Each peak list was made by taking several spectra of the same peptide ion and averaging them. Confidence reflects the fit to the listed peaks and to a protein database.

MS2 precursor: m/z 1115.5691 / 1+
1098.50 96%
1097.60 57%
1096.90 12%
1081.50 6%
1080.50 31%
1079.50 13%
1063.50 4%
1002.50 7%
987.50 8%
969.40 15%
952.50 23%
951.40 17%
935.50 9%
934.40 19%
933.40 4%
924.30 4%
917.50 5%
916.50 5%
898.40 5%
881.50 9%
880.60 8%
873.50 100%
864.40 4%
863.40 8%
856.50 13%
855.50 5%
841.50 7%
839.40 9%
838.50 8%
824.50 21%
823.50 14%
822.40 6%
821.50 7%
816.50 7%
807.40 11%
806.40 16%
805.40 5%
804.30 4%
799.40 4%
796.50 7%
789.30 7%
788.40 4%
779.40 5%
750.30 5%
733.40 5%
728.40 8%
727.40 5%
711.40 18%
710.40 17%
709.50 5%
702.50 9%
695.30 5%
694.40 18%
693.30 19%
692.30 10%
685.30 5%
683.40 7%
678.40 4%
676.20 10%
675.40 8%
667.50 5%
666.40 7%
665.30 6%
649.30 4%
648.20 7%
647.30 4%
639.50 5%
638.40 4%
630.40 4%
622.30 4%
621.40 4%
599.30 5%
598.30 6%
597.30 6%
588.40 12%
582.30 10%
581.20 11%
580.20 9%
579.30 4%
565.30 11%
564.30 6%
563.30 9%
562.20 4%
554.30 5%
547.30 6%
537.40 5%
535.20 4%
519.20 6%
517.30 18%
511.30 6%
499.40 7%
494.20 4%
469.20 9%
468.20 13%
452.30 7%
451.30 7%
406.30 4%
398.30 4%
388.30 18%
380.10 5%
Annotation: y4 388.30; y5 517.30; y6 588.40; y7 702.50; y9 873.50; y9-NH3 856.50; b7-H2O 710.40; b8-H2O 823.50; b10-H2O 951.40; p-H2O 1097.60; p-NH3 1098.50
Peptide call: LEGNNAELGAK (99%)
PTMs: none
From protein: Succinate--CoA ligase [ADP-forming] subunit beta (sucC, P0A836)
Order not shown by the fragments: L1-E2, G3-N4, L8-K11

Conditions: organism=Escherichia coli. The fragments were produced by CID. Fragment tolerance: 0.5 m/z.